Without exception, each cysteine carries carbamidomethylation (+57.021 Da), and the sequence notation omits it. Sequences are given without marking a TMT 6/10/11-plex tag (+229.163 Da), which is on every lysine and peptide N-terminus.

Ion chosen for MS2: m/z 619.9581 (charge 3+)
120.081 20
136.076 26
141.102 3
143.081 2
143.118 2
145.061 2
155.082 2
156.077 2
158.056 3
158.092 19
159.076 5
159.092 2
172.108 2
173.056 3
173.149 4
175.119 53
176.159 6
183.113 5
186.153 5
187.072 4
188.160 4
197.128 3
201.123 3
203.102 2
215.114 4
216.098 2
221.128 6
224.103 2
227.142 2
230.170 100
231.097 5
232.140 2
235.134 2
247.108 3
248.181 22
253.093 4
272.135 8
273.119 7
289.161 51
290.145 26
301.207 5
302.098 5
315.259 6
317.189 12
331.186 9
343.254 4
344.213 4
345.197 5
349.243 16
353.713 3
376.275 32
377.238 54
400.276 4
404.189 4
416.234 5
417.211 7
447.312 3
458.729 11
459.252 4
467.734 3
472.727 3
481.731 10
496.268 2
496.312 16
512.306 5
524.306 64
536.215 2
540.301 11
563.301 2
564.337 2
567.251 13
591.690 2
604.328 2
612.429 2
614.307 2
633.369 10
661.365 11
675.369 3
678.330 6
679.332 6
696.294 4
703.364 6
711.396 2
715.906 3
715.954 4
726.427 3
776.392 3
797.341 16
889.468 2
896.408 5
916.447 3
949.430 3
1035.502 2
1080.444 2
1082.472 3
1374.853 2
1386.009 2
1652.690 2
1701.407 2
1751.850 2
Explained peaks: 175.119 is y1; 232.140 is y2; 289.161 is y3; 404.189 is y4; 567.251 is y5; 696.294 is y6; 797.341 is y7; 896.408 is y8; 1082.472 is y10; 377.238 is b1; 524.306 is b2; 661.365 is b3; 331.186 is b3++; 776.392 is b4; 417.211 is b5++; 481.731 is b6++; 158.092 is y1-NH3; 215.114 is y2-NH3; 272.135 is y3-NH3; 472.727 is b6-H2O++; 349.243 is a1; 496.312 is a2; 633.369 is a3; 145.061 is int N(deam)G-CO; 159.076 is int GE-CO; 173.056 is int N(deam)G; 183.113 is int VT-H2O; 187.072 is int GE; 201.123 is int VT; 203.102 is int TE-CO; 231.097 is int TE; 253.093 is int HN(deam); 302.098 is int N(deam)GE; 120.081 is Imm-F; 136.076 is Imm-Y; 230.170 is tag ion
Candidate peptides:
- FFHN(deam)GEVTEYDGGR: 99%
Modified residues: deamidation on N4
Calculated mass: 1856.8532 Da
Precursor mass error: -0.4 ppm
Intensity explained: 66%
Precursor neutral mass: 1856.852 Da
Order not fixed by the main ion series: none

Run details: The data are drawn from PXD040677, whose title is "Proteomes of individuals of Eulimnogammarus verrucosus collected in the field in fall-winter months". Sample details: organism: Eulimnogammarus verrucosus; material: whole body; setting: lake littoral, field collected. Digested with trypsin. What were the spectra measured on? Q Exactive HF. The peak lists were processed by MaxQuant, which moves fragments of known charge to their 1+ m/z.